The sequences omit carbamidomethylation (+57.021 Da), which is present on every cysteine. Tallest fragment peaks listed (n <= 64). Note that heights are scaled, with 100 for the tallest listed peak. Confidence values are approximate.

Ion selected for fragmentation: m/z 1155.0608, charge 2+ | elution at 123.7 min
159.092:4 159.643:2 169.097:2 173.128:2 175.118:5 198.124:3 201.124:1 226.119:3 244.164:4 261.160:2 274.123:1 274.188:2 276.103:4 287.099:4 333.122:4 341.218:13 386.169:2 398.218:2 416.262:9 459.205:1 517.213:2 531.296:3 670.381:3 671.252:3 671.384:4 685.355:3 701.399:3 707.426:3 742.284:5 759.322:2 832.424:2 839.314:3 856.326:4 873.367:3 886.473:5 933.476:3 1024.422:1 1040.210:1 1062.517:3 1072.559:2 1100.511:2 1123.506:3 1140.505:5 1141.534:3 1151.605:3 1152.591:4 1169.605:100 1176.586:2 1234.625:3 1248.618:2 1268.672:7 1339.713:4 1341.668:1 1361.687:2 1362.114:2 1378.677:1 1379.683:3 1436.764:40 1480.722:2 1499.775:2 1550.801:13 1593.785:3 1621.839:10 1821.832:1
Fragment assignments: 175.118 [y1 +R]; 416.262 [y3 +IQ]; 531.296 [y4 +D]; 701.399 [y6 +GI]; 886.473 [y8 +GQ]; 1072.559 [y9 +W]; 1169.605 [y10 +P]; 1268.672 [y11 +V]; 1339.713 [y12 +A]; 1436.764 [y13 +P]; 1550.801 [y14 +N]; 1621.839 [y15 +A]; 759.322 [b8]; 873.367 [b9 +N]; 1140.505 [b12 +PAV]; 1151.605 [y10-18]; 1152.591 [y10-17]; 671.252 [b7-17]; 742.284 [b8-17]; 856.326 [b9-17]; 1024.422 [b11-17]; 169.097 [PA internal]; 274.123 [CL internal]; 459.205 [CLAN internal]; 159.092 [Imm-W]
Proposed peptide: GNAGDCLANPAVPWGQGIDIQR
Chance of being right: 99%
Modifications: only the fixed ones | Formula: C98H153N31O32S | Monoisotopic mass: 2308.1019 Da | Bond coverage: 12 of 21 | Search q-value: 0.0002 | Protein: Glutamate receptor 1 (Gria1, P23818) | Organism: Mus musculus | Measured neutral mass: 2308.107 Da | Order not fixed by the main ion series: G1-L7, G15-Q16, G17-I18, I20-Q21

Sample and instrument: The biological source of the sample is Mus musculus. Sample details: genotype: wild type. Protease: trypsin. The instrument in this experiment was Q Exactive Plus; ions were fragmented by HCD.